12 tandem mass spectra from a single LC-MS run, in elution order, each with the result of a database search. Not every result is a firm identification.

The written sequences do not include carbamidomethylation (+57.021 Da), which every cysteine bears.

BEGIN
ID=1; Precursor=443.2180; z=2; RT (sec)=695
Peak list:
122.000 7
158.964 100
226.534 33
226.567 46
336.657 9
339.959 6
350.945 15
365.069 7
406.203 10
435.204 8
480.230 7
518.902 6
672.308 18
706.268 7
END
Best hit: GRHESGSR 90%
Elemental formula: C33H56N16O13; Cleavages seen: 2 of 7; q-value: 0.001; Protein's organism: Homo sapiens; Neutral mass: 884.421 Da
Marked peaks:
* 336.66 = y6++
* 406.20 = y4
* 480.23 = b4
* 672.31 = y6

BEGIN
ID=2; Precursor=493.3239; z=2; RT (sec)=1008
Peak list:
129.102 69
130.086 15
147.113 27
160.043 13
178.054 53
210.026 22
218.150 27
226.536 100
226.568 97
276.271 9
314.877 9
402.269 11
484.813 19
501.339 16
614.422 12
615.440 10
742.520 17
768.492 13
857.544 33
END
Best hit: KDKIVALAK 99%
Elemental formula: C45H84N12O12; Cleavages seen: 7 of 8; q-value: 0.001; Protein's organism: Fervidobacterium changbaicum; Neutral mass: 984.633 Da
Marked peaks:
* 129.10 = y1-H2O
* 130.09 = y1-NH3
* 147.11 = y1
* 218.15 = y2
* 402.27 = y4
* 484.81 = parent-NH3++
* 501.34 = y5
* 614.42 = y6
* 742.52 = y7
* 768.49 = b7
* 857.54 = y8

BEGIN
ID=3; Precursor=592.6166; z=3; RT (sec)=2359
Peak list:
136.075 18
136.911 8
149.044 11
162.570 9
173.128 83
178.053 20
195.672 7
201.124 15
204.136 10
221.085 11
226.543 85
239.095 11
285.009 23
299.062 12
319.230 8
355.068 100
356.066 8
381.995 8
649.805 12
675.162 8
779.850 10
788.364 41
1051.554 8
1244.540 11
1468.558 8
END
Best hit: SLGGYGEGREFYQQGK 60%
Neutral mass: 1774.828 Da
Marked peaks:
* 136.08 = immonium Y
* 173.13 = a2
* 201.12 = b2
* 204.14 = y2
* 649.81 = y11++
* 779.85 = y14-NH3++
* 788.36 = y14++

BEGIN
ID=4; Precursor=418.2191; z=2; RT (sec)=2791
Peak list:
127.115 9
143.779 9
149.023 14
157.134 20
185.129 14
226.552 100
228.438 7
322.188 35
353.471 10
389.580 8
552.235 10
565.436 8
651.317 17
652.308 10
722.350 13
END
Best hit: LAEEFAR 90%
Elemental formula: C37H58N10O12; Cleavages seen: 2 of 6; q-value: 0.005; Protein's organism: Fervidobacterium changbaicum; Neutral mass: 834.424 Da
Marked peaks:
* 157.13 = a2
* 185.13 = b2
* 651.32 = y5
* 722.35 = y6

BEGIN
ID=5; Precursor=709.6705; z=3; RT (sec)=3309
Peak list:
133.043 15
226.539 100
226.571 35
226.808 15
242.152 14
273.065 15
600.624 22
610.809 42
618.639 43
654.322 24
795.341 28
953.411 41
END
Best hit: LQQPSVYVCVGTGCTASGSR 60%
Neutral mass: 2125.990 Da
Marked peaks:
* 133.04 = immonium C(cam)
* 242.15 = b2
* 795.34 = y8
* 953.41 = y10

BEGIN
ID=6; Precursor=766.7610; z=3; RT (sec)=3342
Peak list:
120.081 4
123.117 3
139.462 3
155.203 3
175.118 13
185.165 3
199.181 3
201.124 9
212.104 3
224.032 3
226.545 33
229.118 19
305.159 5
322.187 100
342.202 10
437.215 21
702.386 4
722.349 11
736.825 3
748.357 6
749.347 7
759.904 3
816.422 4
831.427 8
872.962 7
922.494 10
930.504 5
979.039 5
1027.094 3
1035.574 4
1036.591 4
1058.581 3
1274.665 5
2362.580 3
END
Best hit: VELIVLDNKTDKVEAANAVTR 99%
Elemental formula: C99H172N28O34; Cleavages seen: 11 of 20; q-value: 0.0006; Protein's organism: Fervidobacterium changbaicum; Neutral mass: 2297.261 Da
Marked peaks:
* 175.12 = y1
* 201.12 = a2
* 229.12 = b2
* 342.20 = b3
* 702.39 = y7
* 816.42 = y15++
* 831.43 = y8
* 872.96 = y16++
* 922.49 = y17++
* 930.50 = y9
* 979.04 = y18++
* 1035.57 = y19++
* 1058.58 = y10
* 1274.67 = y12

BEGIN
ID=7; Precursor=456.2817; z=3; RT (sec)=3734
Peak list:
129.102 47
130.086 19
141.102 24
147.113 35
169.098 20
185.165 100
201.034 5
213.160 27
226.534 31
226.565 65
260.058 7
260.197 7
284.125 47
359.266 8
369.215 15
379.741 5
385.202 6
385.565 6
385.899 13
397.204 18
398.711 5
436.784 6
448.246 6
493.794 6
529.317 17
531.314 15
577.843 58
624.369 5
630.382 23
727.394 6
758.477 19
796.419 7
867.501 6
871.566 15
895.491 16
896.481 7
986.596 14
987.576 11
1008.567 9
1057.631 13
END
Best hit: VLPADLKVGDVIK 99%
Elemental formula: C63H111N15O18; Cleavages seen: 10 of 12; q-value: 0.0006; Protein's organism: Fervidobacterium changbaicum; Neutral mass: 1365.823 Da
Marked peaks:
* 129.10 = y1-H2O
* 130.09 = y1-NH3
* 141.10 = int(PA-CO)
* 147.11 = y1
* 169.10 = int(PA)
* 185.17 = a2
* 213.16 = b2
* 260.20 = y2
* 284.13 = int(PAD)
* 359.27 = y3
* 379.74 = y7++
* 385.57 = y11+++
* 493.79 = y9++
* 529.32 = y10++
* 531.31 = y5
* 577.84 = y11++
* 624.37 = int(PADLKV)
* 630.38 = y6
* 758.48 = y7
* 871.57 = y8
* 986.60 = y9
* 1008.57 = b10
* 1057.63 = y10

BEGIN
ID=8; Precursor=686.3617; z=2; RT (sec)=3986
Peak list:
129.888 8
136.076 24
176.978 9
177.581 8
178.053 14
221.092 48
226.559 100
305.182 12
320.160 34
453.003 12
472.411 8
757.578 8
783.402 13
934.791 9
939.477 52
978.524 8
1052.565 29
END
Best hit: YGVIGVSYDISAK 90%
Elemental formula: C63H98N14O20; Cleavages seen: 4 of 12; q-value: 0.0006; Protein's organism: Fervidobacterium changbaicum; Neutral mass: 1370.709 Da
Marked peaks:
* 136.08 = immonium Y
* 221.09 = b2
* 305.18 = y3
* 320.16 = b3
* 939.48 = y9
* 1052.57 = y10

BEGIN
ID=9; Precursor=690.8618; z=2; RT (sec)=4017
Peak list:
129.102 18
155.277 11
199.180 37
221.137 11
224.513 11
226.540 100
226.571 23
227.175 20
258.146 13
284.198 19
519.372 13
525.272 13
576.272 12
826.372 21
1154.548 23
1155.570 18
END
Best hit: IIGVTAWDSYQK 90%
Elemental formula: C64H97N15O19; Cleavages seen: 4 of 11; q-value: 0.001; Protein's organism: Fervidobacterium changbaicum; Neutral mass: 1379.709 Da
Marked peaks:
* 129.10 = y1-H2O
* 199.18 = a2
* 227.18 = b2
* 258.15 = y2-NH3
* 284.20 = b3
* 525.27 = y4
* 826.37 = y6
* 1154.55 = y10

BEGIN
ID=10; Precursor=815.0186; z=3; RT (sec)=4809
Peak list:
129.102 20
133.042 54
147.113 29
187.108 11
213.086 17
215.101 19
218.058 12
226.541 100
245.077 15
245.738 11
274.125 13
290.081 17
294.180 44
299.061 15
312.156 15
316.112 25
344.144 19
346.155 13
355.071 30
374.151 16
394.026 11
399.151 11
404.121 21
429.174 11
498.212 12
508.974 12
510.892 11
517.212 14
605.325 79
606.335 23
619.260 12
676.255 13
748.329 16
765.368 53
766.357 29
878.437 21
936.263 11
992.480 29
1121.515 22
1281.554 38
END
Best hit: VDEATCIGCGVCENLCPDVFK 99%
Elemental formula: C100H159N27O36S4; Cleavages seen: 11 of 20; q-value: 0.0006; Protein's organism: Fervidobacterium changbaicum; Neutral mass: 2442.034 Da
Marked peaks:
* 129.10 = y1-H2O
* 133.04 = immonium C(cam)
* 147.11 = y1
* 187.11 = a2
* 213.09 = int(PD)
* 215.10 = b2
* 218.06 = int(GC)
* 245.08 = int(DE)
* 290.08 = int(CE)
* 294.18 = y2
* 312.16 = int(PDV)
* 316.11 = int(DEA)
* 344.14 = b3
* 404.12 = int(CEN)
* 498.21 = b5-H2O
* 605.33 = y5
* 676.26 = b6
* 748.33 = y6-NH3
* 765.37 = y6
* 878.44 = y7
* 992.48 = y8
* 1121.52 = y9
* 1281.55 = y10

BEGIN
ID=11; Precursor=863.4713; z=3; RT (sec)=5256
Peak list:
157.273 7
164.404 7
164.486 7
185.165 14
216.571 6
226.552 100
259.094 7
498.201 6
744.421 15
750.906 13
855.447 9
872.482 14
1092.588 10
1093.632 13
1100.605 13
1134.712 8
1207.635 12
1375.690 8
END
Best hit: VIDFYKQVVDPAIEVQGDNVVIK 60%
Neutral mass: 2587.392 Da
Marked peaks:
* 185.17 = a2
* 744.42 = y7
* 855.45 = y8-NH3
* 872.48 = y8
* 1092.59 = b9
* 1100.61 = y10
* 1207.64 = b10

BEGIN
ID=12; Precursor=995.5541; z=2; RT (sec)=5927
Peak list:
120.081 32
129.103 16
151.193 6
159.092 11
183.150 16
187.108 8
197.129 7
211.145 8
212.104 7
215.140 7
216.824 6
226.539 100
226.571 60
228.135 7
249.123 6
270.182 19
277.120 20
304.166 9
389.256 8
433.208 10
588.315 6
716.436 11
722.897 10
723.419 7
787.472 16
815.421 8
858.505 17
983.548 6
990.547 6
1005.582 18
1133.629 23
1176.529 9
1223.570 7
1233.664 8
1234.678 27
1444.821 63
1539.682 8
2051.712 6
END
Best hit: IGVFEPLTGAFAAGGQLTLK 90%
Elemental formula: C93H148N22O26; Cleavages seen: 8 of 19; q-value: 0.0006; Protein's organism: Fervidobacterium changbaicum; Neutral mass: 1989.094 Da
Marked peaks:
* 120.08 = immonium F
* 129.10 = y1-H2O
* 270.18 = b3
* 304.17 = int(GVF)
* 433.21 = int(GVFE)
* 716.44 = y7
* 722.90 = y15++
* 787.47 = y8
* 858.51 = y9
* 1005.58 = y10
* 1133.63 = y12
* 1234.68 = y13
* 1444.82 = y15

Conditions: Organism of origin: Fervidobacterium changbaicum. Bead-beating protein extraction, short SDS-PAGE migration, single band excision, cysteine alkylation, trypsin digestion; Exploris 480 data-dependent acquisition, label-free spectral counting. The enzyme used for digestion was trypsin. The instrument used was Orbitrap Exploris 480.